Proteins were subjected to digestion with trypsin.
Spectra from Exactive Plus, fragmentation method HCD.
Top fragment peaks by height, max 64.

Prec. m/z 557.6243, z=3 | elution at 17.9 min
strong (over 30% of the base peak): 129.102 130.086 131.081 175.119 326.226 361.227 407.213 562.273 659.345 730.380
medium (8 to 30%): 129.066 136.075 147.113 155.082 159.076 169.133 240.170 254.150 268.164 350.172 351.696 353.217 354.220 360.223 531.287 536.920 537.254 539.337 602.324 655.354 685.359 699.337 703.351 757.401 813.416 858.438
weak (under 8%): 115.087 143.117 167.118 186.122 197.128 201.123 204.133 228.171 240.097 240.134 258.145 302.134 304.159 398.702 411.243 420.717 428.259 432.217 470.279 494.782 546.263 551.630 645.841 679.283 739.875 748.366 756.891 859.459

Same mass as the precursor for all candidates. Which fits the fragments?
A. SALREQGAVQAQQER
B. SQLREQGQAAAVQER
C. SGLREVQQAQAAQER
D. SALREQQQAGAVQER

D fits best. Matches (b and y ions) = 10 for A, 5 for B, 4 for C and 14 for D.

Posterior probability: 99%
Peak annotations:
659.345: y6
730.380: y7
175.119: y1
131.081: a2
562.273: b11-17^2
407.213: b7^2
685.359: b6
159.076: b2
813.416: b7
531.287: y4
254.150: b3-18
858.438: y8
602.324: y5
129.066: internal AG
432.217: y3
304.159: y2
756.891: y13^2
428.259: b4
398.702: b7-17^2
739.875: b14-18^2
420.717: y8-18^2